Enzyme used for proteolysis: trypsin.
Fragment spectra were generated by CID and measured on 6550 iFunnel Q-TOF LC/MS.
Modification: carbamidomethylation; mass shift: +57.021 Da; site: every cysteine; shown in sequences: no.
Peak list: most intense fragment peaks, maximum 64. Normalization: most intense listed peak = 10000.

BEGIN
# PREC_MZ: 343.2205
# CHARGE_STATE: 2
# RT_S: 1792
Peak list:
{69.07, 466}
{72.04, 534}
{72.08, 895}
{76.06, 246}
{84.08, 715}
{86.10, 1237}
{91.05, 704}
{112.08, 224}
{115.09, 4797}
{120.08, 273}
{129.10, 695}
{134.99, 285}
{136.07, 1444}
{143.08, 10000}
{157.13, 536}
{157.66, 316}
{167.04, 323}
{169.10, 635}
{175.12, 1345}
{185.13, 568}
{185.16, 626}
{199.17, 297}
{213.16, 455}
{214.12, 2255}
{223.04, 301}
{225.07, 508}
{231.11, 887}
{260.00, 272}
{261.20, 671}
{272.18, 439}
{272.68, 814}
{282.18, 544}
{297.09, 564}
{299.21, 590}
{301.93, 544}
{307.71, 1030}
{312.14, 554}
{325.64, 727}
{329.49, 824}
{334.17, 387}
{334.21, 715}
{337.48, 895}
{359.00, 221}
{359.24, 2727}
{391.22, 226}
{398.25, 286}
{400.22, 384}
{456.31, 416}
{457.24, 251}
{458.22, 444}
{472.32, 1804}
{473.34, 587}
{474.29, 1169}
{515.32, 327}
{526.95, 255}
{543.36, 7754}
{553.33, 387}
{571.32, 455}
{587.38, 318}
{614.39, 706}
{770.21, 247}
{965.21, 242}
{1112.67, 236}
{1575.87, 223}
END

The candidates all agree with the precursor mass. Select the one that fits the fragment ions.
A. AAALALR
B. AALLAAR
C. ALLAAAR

Candidate A: AAALALR. b and y ions with a match: 9 for A, 5 for B and 4 for C.

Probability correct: 98%
Peak labels:
imm L/I	86.10
a(2)	115.09
b(2)	143.08
y(1)	175.12
b(3)	214.12
y(6)++	307.71
y(3)	359.24
b(5)	398.25
y(4)	472.32
y(5)	543.36
y(6)	614.39